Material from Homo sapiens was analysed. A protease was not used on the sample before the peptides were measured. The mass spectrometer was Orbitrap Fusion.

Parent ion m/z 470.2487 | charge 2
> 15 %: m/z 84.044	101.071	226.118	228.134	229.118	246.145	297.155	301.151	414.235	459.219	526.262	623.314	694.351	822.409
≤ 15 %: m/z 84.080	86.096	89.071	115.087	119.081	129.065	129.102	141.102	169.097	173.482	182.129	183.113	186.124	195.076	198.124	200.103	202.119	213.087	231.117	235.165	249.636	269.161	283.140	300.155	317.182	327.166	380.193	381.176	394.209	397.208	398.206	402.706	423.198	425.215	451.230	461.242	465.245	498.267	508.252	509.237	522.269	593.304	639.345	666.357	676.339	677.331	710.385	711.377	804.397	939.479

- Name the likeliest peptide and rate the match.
  TQAPQPAQV
Confidence in the match: highly likely, 95%
Lower-ranked matches: nothing close

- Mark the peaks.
  246.145 [y2 +QV]; 317.182 [y3 +A]; 414.235 [y4 +P]; 639.345 [y6 +PQ]; 710.385 [y7 +A]; 301.151 [b3 +TQA]; 398.206 [b4 +P]; 526.262 [b5 +Q]; 623.314 [b6 +P]; 694.351 [b7 +A]; 822.409 [b8 +Q]; 228.134 [y2-H2O]; 229.118 [y2-NH3]; 300.155 [y3-NH3]; 397.208 [y4-NH3]; 213.087 [b2-NH3]; 283.140 [b3-H2O]; 380.193 [b4-H2O]; 381.176 [b4-NH3]; 508.252 [b5-H2O]; 509.237 [b5-NH3]; 676.339 [b7-H2O]; 677.331 [b7-NH3]; 804.397 [b8-H2O]; 202.119 [a2]; 498.267 [a5]; 666.357 [a7]; 461.242 [precursor-H2O(2+)]; 141.102 [int. AP-CO]; 169.097 [int. AP]; 198.124 [int. PQ-CO]; 200.103 [int. QA]; 226.118 [int. PQ]; 297.155 [int. QAP]; 394.209 [int. APQP]; 425.215 [int. QAPQ]; 522.269 [int. PQPAQ]; 84.044 [Imm-Q-NH3]; 101.071 [Imm-Q]

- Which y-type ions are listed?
  y2, y3, y4, y6 and y7.